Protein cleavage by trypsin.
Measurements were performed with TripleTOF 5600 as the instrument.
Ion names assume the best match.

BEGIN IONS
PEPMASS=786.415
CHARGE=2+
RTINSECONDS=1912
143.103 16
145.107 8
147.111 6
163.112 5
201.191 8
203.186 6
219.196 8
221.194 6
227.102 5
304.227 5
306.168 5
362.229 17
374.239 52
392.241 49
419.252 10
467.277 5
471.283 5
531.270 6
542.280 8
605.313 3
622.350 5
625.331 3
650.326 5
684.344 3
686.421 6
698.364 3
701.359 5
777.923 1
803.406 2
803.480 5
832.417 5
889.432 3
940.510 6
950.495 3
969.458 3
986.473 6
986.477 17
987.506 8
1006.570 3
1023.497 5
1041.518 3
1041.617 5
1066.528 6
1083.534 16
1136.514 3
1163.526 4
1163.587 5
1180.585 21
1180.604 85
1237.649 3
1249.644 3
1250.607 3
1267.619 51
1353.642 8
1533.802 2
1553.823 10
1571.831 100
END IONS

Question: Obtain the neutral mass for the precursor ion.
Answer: Take the m/z, subtract 1.00728, multiply what remains by 2, and you get 1570.815 Da.

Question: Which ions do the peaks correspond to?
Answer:
531.270  y4
701.359  y6 +GL
832.417  y7 +M
889.432  y8 +G
986.477  y9 +P
1083.534  y10 +P
542.280  y10++
1180.585  y11 +P
392.241  b1 +[iTRAQ8plex]-S
684.344  y6-NH3
969.458  y9-NH3
1066.528  y10-NH3
471.283  b2-H2O
1571.831  prec

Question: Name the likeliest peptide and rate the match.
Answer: [iTRAQ8plex]-SPPPGMGLNQNR
Match probability: 99%
Could also be: -

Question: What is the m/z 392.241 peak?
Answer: m/z 392.241 corresponds to b1, i.e. the first residue (S), charge 1+.

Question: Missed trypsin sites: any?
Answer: Zero.

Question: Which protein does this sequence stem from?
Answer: Splicing factor, proline- and glutamine-rich (SFPQ, P23246), residues 33 to 44.

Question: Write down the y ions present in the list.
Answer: y4, y6, y7, y8, y9, y10 and y11.